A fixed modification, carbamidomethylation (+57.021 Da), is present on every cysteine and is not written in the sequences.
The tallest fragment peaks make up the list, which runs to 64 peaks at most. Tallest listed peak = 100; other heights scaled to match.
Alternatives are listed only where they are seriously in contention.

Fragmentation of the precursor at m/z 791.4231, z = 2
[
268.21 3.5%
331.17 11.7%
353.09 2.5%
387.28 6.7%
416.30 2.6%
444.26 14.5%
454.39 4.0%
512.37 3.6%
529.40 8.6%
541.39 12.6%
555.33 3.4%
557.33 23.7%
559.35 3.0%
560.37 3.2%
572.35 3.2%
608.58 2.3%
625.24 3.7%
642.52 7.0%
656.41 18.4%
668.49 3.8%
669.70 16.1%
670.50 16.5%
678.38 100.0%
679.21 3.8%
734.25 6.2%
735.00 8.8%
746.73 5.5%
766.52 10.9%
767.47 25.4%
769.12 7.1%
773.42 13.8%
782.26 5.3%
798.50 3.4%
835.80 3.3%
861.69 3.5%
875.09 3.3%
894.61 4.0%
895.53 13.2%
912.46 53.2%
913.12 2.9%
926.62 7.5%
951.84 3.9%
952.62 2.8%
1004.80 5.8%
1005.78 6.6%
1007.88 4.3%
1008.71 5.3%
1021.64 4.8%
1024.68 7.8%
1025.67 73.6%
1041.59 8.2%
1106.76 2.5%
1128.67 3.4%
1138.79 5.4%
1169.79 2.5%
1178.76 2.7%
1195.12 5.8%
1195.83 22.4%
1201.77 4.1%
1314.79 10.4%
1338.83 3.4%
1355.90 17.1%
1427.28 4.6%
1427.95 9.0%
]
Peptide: IICGILQQDSGEIK(+8.01) (0.99)
PTMs: a heavy SILAC label on K14 | Chemical formula: C61[13C]6H116N16[15N]2O23S | Monoisotopic mass: 1580.8323 Da | Error: -0.4 ppm | Bonds covered: 12 of 13 | From protein: Lantibiotic immunity protein F (bsaF, A0A0H3K976) | Position in protein: 50-63 | Precursor neutral mass: 1580.832 Da
Peak labels:
y2+	268.21
b3+	387.28
a4+	416.30
b4+	444.26
y4+	454.39
a5+	529.40
y5+	541.39
b5+	557.33
a6+	642.52
y6+	656.41
y12-H2O++	669.70
b6+	670.50
y12++	678.38
y13++	735.00
y7-H2O+	766.52
y7-NH3+	767.47
b7+	798.50
y8-H2O+	894.61
y8-NH3+	895.53
y8+	912.46
b8+	926.62
y9-NH3+	1008.71
b9-NH3+	1024.68
y9+	1025.67
b9+	1041.59
b10+	1128.67
y10+	1138.79
y11-NH3+	1178.76
y11+	1195.83
b12+	1314.79
y12-NH3+	1338.83
y12+	1355.90
b13+	1427.95

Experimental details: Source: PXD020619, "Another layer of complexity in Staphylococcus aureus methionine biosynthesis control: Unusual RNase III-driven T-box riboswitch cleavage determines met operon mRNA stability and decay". Sample organism: Staphylococcus aureus subsp. aureus str. Newman. Recorded for this sample: strain: Newman; material: cells; medium: chemically defined medium without methionine; treatment: methionine addition after methionine deprivation; dose: 10 mM methionine. Digestion: trypsin. Fragment m/z values are accurate only to about 0.5.